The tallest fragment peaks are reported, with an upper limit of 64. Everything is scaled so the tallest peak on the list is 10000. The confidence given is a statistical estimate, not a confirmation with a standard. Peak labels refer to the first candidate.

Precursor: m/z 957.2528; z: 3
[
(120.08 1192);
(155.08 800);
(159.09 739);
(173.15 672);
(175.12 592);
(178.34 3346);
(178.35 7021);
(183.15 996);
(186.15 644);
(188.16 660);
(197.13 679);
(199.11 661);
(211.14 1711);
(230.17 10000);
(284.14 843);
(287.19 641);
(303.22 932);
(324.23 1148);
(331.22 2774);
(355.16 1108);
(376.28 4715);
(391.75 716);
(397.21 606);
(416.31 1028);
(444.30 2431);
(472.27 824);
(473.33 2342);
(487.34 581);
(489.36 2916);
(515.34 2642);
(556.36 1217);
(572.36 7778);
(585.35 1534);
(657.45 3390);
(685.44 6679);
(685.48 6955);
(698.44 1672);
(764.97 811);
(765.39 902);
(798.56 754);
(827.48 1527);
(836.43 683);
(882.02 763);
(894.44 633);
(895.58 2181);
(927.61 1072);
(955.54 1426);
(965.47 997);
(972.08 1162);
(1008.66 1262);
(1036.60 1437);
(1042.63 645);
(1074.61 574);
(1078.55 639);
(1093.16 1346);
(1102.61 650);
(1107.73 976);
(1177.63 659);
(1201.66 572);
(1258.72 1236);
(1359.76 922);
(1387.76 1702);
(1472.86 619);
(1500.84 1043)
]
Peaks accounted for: 376.28 (y1); 489.36 (y2); 685.48 (y4); 798.56 (y5); 927.61 (y6); 1042.63 (y7); 764.97 (y9^2); 882.02 (y11^2); 331.22 (b1); 444.30 (b2); 515.34 (b3); 572.36 (b4); 685.44 (b5); 895.58 (b7); 1008.66 (b8); 1107.73 (b9); 972.08 (b14^2); 1036.60 (b15^2); 303.22 (a1); 416.31 (a2); 487.34 (a3); 657.45 (a5); 183.15 (internal-LP-28); 197.13 (internal-PV); 211.14 (internal-LP); 324.23 (internal-LPL); 765.39 (internal-YK[TMT6plex]ED); 230.17 (intact tag)
Assignment: [TMT6plex]-TLAGLPLLVAYK[TMT6plex]EDEIPVLK[TMT6plex]
Posterior probability: 99%
Monoisotopic mass: 2868.7549 Da | Precursor error: -6.4 ppm | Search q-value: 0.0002 | Protein: Eukaryotic translation initiation factor 5B (EIF5B, O60841) | Taxon: Homo sapiens | Observed mass: 2868.737 Da
Apparently also in the isolation window: [TMT6plex]-NQLIEQFPGIEPWLNQIM[Oxidation]PK[TMT6plex] (3+, m/z 957.19): 472.27 (b2); 473.33 (y2); 585.35 (b3); 698.44 (b4); 827.48 (b5); 955.54 (b6); 1102.61 (b7)

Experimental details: Species listed for the study: Homo sapiens and Mus musculus. The sample: material: patient-derived xenograft tumor; clinical group: ER-positive breast cancer; fraction: 04. The peptides come from proteins digested with trypsin. Peptides were fragmented with HCD and the spectra were recorded on LTQ Orbitrap.